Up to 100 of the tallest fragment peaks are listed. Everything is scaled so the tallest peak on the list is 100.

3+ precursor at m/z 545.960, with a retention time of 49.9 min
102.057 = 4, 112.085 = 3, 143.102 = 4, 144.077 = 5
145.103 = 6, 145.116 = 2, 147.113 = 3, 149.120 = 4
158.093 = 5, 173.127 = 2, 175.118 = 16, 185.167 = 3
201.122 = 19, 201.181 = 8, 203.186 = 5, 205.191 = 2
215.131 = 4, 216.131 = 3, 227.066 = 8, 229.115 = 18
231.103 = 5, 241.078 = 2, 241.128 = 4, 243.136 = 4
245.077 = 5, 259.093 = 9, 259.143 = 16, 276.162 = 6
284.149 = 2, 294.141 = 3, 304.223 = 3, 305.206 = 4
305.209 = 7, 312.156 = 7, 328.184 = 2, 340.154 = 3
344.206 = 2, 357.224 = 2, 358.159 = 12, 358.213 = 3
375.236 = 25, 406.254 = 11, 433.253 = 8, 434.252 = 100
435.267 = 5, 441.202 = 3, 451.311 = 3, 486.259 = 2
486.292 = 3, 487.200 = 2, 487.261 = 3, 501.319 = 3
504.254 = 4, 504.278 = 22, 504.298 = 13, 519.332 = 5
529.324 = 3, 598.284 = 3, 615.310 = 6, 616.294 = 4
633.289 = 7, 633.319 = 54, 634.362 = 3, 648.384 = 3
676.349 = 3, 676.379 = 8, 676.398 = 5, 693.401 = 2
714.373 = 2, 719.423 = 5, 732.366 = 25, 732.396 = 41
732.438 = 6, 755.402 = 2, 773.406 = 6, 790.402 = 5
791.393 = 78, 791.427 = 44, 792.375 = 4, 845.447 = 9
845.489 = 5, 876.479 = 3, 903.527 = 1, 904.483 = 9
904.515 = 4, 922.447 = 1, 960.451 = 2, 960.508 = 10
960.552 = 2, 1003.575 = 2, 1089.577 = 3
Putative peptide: [iTRAQ8plex]-EIEDIVEEVTR, probability 0.99
PTMs: an iTRAQ 8-plex tag on the N-terminus
Molecular formula: C63[13C]7H118N17[15N]O26
Bonds covered: 9 of 10
Protein match: IQ motif containing GTPase activating protein 2 (IQGAP2, A0ABI7Z515)
Position in protein: 687-697
Taxon: Felis catus
Fragment matches: b1 (434.25), b4 (791.39), y5 (633.32), y6 (732.40), y3 (375.24), y4 (504.28), internal-VT (201.12), internal-DI (229.12), y1 (175.12), y2-NH3 (259.14), internal-IED (358.16), a1 (406.25), y8 (960.51), b5 (904.48), internal-EE (259.09), internal-ED-H2O (227.07), b3 (676.38), y5-H2O (615.31), y2 (276.16), b4-H2O (773.41), internal-ED (245.08), y1-NH3 (158.09), y7 (845.49), y5-NH3 (616.29), a3 (648.38), y3-NH3 (358.21), imm R-NH3 (112.09), b2-H2O (529.32), internal-VT-CO (173.13), y4-H2O (486.26), y6-H2O (714.37), internal-DIV (328.18), y3-H2O (357.22), b6 (1003.58)

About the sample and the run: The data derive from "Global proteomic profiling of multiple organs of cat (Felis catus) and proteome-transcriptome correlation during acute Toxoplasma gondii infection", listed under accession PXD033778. The sample derives from Felis catus. The sample: time: 7 days post-infection. The digest was prepared with trypsin. MS/MS acquired on TripleTOF 5600.